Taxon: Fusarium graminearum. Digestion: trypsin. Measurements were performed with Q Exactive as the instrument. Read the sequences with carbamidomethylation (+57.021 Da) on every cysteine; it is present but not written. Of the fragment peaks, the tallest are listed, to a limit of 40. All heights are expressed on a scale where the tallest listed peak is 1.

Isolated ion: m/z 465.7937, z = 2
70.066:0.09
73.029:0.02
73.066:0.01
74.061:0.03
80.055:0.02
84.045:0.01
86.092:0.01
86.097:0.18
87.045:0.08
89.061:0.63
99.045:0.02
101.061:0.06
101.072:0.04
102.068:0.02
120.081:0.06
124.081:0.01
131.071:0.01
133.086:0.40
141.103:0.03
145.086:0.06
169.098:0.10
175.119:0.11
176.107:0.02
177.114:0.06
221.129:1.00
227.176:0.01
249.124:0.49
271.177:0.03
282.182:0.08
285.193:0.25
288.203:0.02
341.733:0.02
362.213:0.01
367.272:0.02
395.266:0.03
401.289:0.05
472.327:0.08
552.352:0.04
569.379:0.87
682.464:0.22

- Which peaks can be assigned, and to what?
  175.119 y1 +R
288.203 y2 +I
401.289 y3 +I
472.327 y4 +A
569.379 y5 +P
285.193 y5²⁺
682.464 y6 +L
341.733 y6²⁺
249.124 b2 +TF
362.213 b3 +L
271.177 y2-NH3
552.352 y5-NH3
74.061 a1
221.129 a2
141.103 int(PA-CO)
169.098 int(PA)
227.176 int(II)
282.182 int(LPA)
395.266 int(LPAI)
70.066 Imm-P
86.097 Imm-L/I
120.081 Imm-F

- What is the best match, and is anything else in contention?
  * TFLPAIIR: very strong, 99%